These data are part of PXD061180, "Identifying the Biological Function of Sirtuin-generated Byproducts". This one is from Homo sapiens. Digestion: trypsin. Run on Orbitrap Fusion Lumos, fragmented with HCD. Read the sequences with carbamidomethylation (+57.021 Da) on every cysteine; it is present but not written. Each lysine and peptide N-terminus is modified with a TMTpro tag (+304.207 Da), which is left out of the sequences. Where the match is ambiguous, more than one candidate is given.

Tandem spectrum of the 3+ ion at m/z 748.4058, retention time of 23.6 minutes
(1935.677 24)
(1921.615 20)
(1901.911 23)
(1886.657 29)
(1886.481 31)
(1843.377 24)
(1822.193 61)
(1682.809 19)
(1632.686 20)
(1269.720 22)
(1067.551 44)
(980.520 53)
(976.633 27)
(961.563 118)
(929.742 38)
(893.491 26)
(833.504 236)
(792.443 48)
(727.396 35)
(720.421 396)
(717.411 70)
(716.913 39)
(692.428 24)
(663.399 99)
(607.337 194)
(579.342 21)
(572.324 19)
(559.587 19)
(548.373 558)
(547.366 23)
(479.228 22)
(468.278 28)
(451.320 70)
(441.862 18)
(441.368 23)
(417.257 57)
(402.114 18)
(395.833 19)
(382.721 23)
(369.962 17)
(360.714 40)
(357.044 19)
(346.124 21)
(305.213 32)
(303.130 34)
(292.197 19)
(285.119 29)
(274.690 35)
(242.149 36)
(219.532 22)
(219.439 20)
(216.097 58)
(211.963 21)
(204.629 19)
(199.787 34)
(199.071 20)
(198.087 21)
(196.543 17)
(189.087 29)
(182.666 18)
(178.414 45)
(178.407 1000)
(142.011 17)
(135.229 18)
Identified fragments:
| m/z | ion |
|---|---|
| 189.087 | int. ST |
| 198.087 | int. QS-H2O |
| 216.097 | int. QS |
| 242.149 | int. LQ |
| 274.690 | y2²⁺ |
| 285.119 | int. SQS-H2O |
| 303.130 | int. SQS |
| 305.213 | tag ion |
| 346.124 | int. TED |
| 451.320 | y1 |
| 548.373 | y2 |
| 579.342 | a4 |
| 607.337 | b4 |
| 663.399 | y3 |
| 692.428 | a5 |
| 720.421 | b5 |
| 792.443 | y4 |
| 833.504 | b6 |
| 893.491 | y5 |
| 961.563 | b7 |
| 980.520 | y6 |
| 1067.551 | y7 |
ID: SGSALLQSQSSTEDPK
Reliability: 0.99
PTMs: only the fixed ones | Molecular formula: C82[13C]14H161N21[15N]4O35 | Explained intensity: 51% | Cleavages seen: 11 of 15 | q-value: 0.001 | Protein match: E3 ubiquitin-protein ligase BRE1A (RNF20, Q5VTR2) | Location: 515-530 | Species: Homo sapiens | Order not fixed by the main ion series: S1-A4, S8-Q9